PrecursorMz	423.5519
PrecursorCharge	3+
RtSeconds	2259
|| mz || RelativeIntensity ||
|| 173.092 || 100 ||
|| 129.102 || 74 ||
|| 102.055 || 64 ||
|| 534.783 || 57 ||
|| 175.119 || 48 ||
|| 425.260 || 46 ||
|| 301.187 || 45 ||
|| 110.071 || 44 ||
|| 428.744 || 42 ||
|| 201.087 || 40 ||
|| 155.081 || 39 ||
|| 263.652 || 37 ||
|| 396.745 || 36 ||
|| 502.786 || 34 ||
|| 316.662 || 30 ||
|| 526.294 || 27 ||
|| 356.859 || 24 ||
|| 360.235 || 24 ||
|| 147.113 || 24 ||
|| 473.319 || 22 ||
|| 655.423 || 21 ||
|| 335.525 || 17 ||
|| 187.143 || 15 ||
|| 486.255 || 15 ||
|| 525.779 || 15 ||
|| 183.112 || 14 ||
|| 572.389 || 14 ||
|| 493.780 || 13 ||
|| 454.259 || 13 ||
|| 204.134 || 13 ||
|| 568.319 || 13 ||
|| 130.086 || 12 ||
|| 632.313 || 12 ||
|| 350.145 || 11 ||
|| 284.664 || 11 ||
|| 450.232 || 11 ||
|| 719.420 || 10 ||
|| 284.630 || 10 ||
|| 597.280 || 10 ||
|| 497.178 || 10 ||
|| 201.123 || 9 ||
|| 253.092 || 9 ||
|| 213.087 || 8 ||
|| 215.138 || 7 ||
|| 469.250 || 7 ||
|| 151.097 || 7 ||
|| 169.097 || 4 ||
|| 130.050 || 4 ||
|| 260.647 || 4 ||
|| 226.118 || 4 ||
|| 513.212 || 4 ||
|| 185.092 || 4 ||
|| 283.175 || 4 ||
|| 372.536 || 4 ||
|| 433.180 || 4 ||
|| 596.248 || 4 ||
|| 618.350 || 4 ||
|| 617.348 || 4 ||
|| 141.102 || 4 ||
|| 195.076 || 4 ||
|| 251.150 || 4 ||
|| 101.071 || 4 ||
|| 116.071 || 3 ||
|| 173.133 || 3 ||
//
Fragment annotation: imm E at 102.055 | imm H at 110.071 | a2 at 173.092 | y1 at 175.119 | b2 at 201.087 | internal PDH at 350.145 | y9+++ at 356.859 | y3 at 360.235 | y7-CH4SO++ at 396.745 | y7++ at 428.744 | y8-CH4SO++ at 454.259 | y4 at 473.319 | y8++ at 486.255 | internal PDHM(ox) at 497.178 | y9-CH4SO++ at 502.786 | y9-H2O++ at 525.779 | y9++ at 534.783 | y5 at 572.389 | internal PDHM(ox)V at 596.248 | y6-CH4SO at 655.423 | y6 at 719.420
Best hit: AEPDHM(ox)VLGKR (confidence 0.99)
Mass error: -0.3 ppm; Matched intensity: 53%; Cleavages seen: 8 of 10; Protein match: Isoleucine--tRNA ligase, cytoplasmic (IARS1, P41252); Precursor neutral mass: 1267.634 Da; Residues the ladder does not order: A1-E2, G9-K10

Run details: Organism: Homo sapiens. Conditions of this sample: strain: primary erythroid progenitor (CFU-E) cells; material: whole cell lysate; clinical group: healthy donor; treatment: unstimulated, growth factor deprived; method: label-free LC-MS/MS, Q Exactive. The digestion used trypsin. Ion dissociation was performed by HCD.